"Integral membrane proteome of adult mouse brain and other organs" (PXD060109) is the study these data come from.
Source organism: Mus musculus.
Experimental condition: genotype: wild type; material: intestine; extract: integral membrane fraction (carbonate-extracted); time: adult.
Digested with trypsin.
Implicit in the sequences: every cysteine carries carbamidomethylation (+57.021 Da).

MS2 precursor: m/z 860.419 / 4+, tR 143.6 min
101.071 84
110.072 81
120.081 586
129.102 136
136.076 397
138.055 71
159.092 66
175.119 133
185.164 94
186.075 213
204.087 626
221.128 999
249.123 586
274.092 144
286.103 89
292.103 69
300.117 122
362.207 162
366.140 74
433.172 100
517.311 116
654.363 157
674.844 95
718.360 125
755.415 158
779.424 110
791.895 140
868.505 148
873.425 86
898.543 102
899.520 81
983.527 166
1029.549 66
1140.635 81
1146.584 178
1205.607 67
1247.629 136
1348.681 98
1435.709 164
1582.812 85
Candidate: TFLAMLNHVLSM(ox)DGFYFSTTYDLTHTLQR
Match probability: 0.75
Other contenders: TFLAM(ox)LNHVLSMDGFYFSTTYDLTHTLQR (0.20)
Species: Mus musculus
Interpreted peaks, taking the likeliest candidate: 101.071 = imm Q, 110.072 = imm H, 120.081 = imm F, 136.076 = imm Y, 175.119 = y1, 221.128 = a2, 249.123 = b2, 362.207 = b3, 517.311 = y4, 654.363 = y5, 674.844 = y11(2+), 718.360 = y12(2+), 755.415 = y6, 791.895 = y13(2+), 868.505 = y7, 873.425 = y14(2+), 983.527 = y8, 1140.635 = b10, 1146.584 = y9, 1247.629 = y10, 1348.681 = y11, 1435.709 = y12